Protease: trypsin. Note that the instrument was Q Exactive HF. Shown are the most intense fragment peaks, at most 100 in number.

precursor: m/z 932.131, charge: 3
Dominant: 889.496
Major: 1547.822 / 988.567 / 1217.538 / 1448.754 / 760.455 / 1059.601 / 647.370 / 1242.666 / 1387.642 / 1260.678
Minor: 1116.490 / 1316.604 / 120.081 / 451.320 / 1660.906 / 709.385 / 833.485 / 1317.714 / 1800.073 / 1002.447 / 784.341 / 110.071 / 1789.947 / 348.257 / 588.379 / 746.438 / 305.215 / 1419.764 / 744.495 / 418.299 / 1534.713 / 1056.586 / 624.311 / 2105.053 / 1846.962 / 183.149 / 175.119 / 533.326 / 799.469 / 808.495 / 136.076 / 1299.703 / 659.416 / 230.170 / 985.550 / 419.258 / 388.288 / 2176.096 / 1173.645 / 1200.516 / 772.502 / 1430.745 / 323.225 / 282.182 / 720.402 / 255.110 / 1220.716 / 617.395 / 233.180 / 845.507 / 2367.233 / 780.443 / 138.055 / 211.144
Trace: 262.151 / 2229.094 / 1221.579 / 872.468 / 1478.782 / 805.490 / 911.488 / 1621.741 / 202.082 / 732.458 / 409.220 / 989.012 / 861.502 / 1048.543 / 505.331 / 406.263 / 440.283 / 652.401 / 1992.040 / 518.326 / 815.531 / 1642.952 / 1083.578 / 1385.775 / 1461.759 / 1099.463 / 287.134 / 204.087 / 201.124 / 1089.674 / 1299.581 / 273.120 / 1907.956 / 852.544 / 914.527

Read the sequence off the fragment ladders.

The 3+ precursor ion, m/z 932.131, has neutral mass 2793.371 Da.

Starting from water plus a proton (19.018), the y series reads from the C-terminus:
y1 175.119: +156.101 = R
y2 262.151: +87.032 = S
y3 409.220: +147.069 = F
y5 624.311: +215.091 = a gap consistent with N + T, or Q + S
y6 784.341: +160.030 = C(+57.02)
y8 1002.447: +218.106 = a gap consistent with A + F
y9 1116.490: +114.043 = N
y10 1217.538: +101.048 = T
y11 1316.604: +99.066 = V
y12 1387.642: +71.038 = A
y13 1534.713: +147.071 = F
y14 1621.741: +87.028 = S
From the last y ion up to MH+: 1172.64 = residues not identified by this step

b ladder, read from the N-terminal end, beginning with a proton (1.007):
b1 418.299: +417.292 = L/I with the terminal +304.21
b2 533.326: +115.027 = D
b3 647.370: +114.044 = N
b4 760.455: +113.085 = L/I
b5 889.496: +129.041 = E
b6 988.567: +99.071 = V
b7 1059.601: +71.034 = A
b8 1173.645: +114.044 = N
b9 1260.678: +87.033 = S
b11 1478.782: +218.104 = a gap consistent with A + F

So far the sequence reads [+304.2071]-LDNLEVANSFAVTN(218.106 Da)C[+57.0215](215.091 Da)FSR, with masses in place of the unread parts. Any L could be I.

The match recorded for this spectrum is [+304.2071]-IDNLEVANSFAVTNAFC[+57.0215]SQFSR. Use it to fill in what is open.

218.106 Da is AF, whose residues add up to 218.106.
215.091 Da is SQ, whose residues add up to 215.091.
The whole peptide comes to 2793.372 Da, against 2793.371 measured.

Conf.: near certain, 99%
Fragment matches: 175.119 y1, 262.151 y2, 409.220 y3, 624.311 y5, 784.341 y6, 1002.447 y8, 1116.490 y9, 1217.538 y10, 1316.604 y11, 1387.642 y12, 1534.713 y13, 1621.741 y14, 418.299 b1, 533.326 b2, 647.370 b3, 760.455 b4, 889.496 b5, 988.567 b6, 1059.601 b7, 1173.645 b8, 1260.678 b9, 1478.782 b11, 1099.463 y9-17, 1200.516 y10-17, 1299.581 y11-17, 872.468 b5-17, 1242.666 b9-18, 1461.759 b11-17, 1846.962 b15-17, 505.331 a2, 732.458 a4, 861.502 a5, 201.124 int. VT, 202.082 int. NS, 255.110 int. ANS-18, 273.120 int. ANS, 287.134 int. TNA, 120.081 immonium F, 305.215 intact tag